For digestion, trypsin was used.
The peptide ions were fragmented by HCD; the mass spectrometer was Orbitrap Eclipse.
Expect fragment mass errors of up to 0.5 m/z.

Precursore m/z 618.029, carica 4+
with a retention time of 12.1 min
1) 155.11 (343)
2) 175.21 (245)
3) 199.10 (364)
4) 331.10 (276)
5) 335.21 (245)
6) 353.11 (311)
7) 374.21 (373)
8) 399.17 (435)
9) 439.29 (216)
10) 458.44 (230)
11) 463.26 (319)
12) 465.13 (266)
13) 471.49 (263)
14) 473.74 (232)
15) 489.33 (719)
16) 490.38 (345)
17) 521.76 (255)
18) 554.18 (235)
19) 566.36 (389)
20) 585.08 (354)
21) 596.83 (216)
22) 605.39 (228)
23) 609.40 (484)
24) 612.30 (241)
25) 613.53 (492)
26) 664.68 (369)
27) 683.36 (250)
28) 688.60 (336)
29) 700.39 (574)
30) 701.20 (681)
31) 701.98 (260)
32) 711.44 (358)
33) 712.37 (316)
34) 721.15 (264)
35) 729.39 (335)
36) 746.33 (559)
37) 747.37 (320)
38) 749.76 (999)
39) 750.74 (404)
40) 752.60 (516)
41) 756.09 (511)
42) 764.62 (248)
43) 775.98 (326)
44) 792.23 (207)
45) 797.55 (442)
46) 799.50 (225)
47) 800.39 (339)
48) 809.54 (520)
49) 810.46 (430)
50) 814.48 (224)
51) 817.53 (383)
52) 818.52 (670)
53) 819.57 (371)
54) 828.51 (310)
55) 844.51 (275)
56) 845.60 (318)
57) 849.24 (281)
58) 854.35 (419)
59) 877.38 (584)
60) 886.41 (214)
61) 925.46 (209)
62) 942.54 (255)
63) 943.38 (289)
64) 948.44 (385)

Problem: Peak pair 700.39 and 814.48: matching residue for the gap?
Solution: The match is asparagine (N): gap 114.09, residue mass 114.04.

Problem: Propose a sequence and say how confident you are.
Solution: QGNRDENQSINHQMAQEDAQR [99%]

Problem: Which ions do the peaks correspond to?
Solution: y4 = 489.33; b6 = 700.39; y6 = 746.33; p-H2O(4+) = 613.53; y8 = 948.44; y7 = 817.53; y3 = 374.21; y11(2+) = 664.68; y6 iso1 = 747.37; y14(2+) = 828.51; y12(2+) = 721.15; b8 = 942.54; b6-NH3 = 683.36; y13(2+) = 764.62; y1 = 175.21; y7-H2O = 799.50; b7 = 814.48; b4-NH3 = 439.29; b8-NH3 = 925.46